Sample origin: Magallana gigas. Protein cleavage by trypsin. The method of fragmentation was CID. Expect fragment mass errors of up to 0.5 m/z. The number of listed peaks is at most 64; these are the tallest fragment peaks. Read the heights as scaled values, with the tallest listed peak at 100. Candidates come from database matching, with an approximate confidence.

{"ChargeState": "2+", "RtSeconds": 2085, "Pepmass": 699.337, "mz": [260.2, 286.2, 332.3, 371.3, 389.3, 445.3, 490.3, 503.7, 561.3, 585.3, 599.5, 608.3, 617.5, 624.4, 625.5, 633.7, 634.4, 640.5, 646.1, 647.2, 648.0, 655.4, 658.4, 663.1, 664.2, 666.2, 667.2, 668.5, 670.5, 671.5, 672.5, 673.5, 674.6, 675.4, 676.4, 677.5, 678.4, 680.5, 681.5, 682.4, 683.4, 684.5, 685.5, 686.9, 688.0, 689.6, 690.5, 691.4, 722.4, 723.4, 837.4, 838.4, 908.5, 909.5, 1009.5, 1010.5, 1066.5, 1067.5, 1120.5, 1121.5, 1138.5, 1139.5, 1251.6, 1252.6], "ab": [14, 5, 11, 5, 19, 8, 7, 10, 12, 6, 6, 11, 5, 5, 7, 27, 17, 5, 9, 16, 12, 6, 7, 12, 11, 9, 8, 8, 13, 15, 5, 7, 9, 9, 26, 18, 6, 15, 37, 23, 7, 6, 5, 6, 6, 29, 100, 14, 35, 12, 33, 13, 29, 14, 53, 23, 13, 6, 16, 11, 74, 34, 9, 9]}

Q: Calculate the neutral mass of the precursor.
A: With 1.00728 as the proton mass, (m/z − 1.00728) × 2 = 1396.659 Da.

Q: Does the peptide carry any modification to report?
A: No modification to report.

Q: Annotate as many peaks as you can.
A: 690.5 is p-H2O^2, 1138.5 is y10, 1009.5 is y9, 722.4 is y6, 1139.5 is y10+i, 837.4 is y7, 908.5 is y8, 676.4 is b6, 1010.5 is y9+i, 389.3 is b3, 1120.5 is y10-H2O, 909.5 is y8+i, 260.2 is b2, 838.4 is y7+i, 1066.5 is b9, 561.3 is b5, 723.4 is y6+i, 332.3 is y3, 608.3 is y5, 1251.6 is b11, 1252.6 is b11+i, 445.3 is y4, 490.3 is b4, 658.4 is b6-H2O, 1067.5 is b9+i, 371.3 is b3-H2O

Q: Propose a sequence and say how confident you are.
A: MKETADNYLGQK (0.99)

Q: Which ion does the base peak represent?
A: m/z 690.5, ion p-H2O^2, the whole peptide after loss of water.